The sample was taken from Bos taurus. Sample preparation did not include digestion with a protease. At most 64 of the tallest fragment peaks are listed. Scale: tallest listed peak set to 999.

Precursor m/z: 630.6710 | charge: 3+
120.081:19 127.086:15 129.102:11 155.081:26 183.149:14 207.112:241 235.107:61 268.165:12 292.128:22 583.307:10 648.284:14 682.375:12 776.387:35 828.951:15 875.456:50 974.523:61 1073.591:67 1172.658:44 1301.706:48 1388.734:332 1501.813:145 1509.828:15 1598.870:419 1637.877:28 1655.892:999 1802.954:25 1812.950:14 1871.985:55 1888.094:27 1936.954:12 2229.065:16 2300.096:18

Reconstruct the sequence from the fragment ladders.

Precursor neutral mass is 1888.991 Da (m/z 630.6710, charge state 3+).

Starting from water plus a proton (19.018), the y series reads from the C-terminus:
y? 776.387: +757.369 = a gap that this step does not resolve
y? 875.456: +99.069 = V
y? 974.523: +99.067 = V
y? 1073.591: +99.068 = V
y? 1172.658: +99.067 = V
y? 1301.706: +129.048 = E
y? 1388.734: +87.028 = S
y? 1501.813: +113.079 = L/I
y? 1598.870: +97.057 = P
y? 1655.892: +57.022 = G
y? 1802.954: +147.062 = F
Mass difference, last y ion to MH+: 87.04 = S

With a proton (1.007) as the starting point, the b ladder from the N-terminus reads:
b2 235.107: +234.100 = a gap that could be A + Y, or F + S, or H + P
b3 292.128: +57.021 = G

Combined: SFGPLSEVVVV[757.369]. These steps give only the mass of each gap. L stands for leucine or isoleucine, which have the same mass.

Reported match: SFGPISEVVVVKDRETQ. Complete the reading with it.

757.369: KDRETQ, 757.372 by calculation
Total: 1888.989 Da calculated, 1888.991 Da from the precursor.

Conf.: 0.99
Matched peaks: 120.081 F immonium, 127.086 int GP-CO, 155.081 int GP, 207.112 a2, 235.107 b2, 268.165 int GPI, 292.128 b3, 776.387 y6, 875.456 y7, 974.523 y8, 1073.591 y9, 1172.658 y10, 1301.706 y11, 1388.734 y12, 1501.813 y13, 1598.870 y14, 1637.877 y15-H2O, 1655.892 y15, 1802.954 y16